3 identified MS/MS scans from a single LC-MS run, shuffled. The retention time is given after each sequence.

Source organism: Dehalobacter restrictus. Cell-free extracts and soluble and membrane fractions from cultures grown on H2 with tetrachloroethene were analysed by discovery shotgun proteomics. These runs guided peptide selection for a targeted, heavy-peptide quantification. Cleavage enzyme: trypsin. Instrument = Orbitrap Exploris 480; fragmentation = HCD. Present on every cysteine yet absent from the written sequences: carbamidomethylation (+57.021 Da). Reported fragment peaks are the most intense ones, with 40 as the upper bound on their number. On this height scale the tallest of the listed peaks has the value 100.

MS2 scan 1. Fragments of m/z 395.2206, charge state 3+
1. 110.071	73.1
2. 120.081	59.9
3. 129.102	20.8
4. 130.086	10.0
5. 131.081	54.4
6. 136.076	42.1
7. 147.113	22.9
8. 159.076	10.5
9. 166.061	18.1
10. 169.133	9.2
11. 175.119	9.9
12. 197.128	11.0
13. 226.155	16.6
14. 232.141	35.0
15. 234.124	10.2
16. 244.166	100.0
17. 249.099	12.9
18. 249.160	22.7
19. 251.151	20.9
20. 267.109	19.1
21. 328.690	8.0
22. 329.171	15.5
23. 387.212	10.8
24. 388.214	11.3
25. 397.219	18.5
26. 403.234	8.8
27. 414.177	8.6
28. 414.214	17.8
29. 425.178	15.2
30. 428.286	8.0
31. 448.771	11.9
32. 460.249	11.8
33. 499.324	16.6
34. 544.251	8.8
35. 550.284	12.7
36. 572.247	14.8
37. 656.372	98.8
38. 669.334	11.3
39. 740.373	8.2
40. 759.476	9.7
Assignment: SAEHFIAALPK (confident)
Ions assigned: 147.113 (y1) | 244.166 (y2) | 428.286 (y4) | 499.324 (y5) | 759.476 (y7) | 448.771 (y8^2) | 159.076 (b2) | 425.178 (b4) | 572.247 (b5) | 129.102 (y1-H2O) | 130.086 (y1-NH3) | 226.155 (y2-H2O) | 131.081 (a2) | 544.251 (a5) | 249.099 (internal EH-H2O) | 267.109 (internal EH) | 403.234 (internal FIAA) | 414.177 (internal EHF) | 110.071 (Imm-H) | 120.081 (Imm-F)
Retention time: 54.0 min

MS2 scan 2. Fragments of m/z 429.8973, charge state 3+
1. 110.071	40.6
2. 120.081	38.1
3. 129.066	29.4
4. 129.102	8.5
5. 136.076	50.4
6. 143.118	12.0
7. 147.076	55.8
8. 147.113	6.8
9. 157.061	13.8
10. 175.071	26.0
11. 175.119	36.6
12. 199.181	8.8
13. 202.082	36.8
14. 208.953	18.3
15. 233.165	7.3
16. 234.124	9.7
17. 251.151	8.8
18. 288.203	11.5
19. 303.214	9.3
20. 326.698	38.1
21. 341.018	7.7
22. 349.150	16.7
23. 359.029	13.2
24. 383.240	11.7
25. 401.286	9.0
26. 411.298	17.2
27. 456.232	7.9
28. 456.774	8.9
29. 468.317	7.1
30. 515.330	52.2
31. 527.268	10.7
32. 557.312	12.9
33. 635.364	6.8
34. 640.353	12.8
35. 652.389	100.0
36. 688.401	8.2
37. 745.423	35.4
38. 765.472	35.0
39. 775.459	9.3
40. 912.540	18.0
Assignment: SSSNFIHNIIR (confident)
Ions assigned: 175.119 (y1) | 288.203 (y2) | 401.286 (y3) | 515.330 (y4) | 652.389 (y5) | 326.698 (y5^2) | 765.472 (y6) | 383.240 (y6^2) | 912.540 (y7) | 456.774 (y7^2) | 557.312 (y9^2) | 175.071 (b2) | 635.364 (y5-NH3) | 157.061 (b2-H2O) | 147.076 (a2) | 202.082 (internal SN) | 251.151 (internal IH) | 349.150 (internal SNF) | 110.071 (Imm-H) | 120.081 (Imm-F)
Retention time: 55.1 min

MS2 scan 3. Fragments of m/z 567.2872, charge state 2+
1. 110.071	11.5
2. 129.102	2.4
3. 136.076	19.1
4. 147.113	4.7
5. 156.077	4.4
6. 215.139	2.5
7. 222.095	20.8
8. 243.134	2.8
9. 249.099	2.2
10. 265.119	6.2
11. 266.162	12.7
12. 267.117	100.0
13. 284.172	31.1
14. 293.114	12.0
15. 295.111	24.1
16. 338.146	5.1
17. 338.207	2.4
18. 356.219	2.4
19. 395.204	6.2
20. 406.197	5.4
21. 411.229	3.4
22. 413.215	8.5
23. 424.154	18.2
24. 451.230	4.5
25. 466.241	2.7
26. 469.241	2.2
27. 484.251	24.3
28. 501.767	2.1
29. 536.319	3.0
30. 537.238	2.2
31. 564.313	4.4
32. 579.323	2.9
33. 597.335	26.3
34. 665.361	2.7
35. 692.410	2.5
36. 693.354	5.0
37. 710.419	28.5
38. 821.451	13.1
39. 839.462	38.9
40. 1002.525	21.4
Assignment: MYELLAEHK (confident)
Ions assigned: 147.113 (y1) | 284.172 (y2) | 413.215 (y3) | 484.251 (y4) | 597.335 (y5) | 710.419 (y6) | 839.462 (y7) | 1002.525 (y8) | 501.767 (y8^2) | 295.111 (b2) | 424.154 (b3) | 537.238 (b4) | 129.102 (y1-H2O) | 266.162 (y2-H2O) | 395.204 (y3-H2O) | 466.241 (y4-H2O) | 579.323 (y5-H2O) | 692.410 (y6-H2O) | 821.451 (y7-H2O) | 411.229 (y7-H2O^2) | 267.117 (a2) | 215.139 (internal EL-CO) | 243.134 (internal EL) | 265.119 (internal YE-CO) | 293.114 (internal YE) | 338.146 (internal AEH) | 338.207 (internal ELL-H2O) | 356.219 (internal ELL) | 406.197 (internal YEL) | 451.230 (internal LAEH) | 110.071 (Imm-H) | 136.076 (Imm-Y)
Retention time: 50.8 min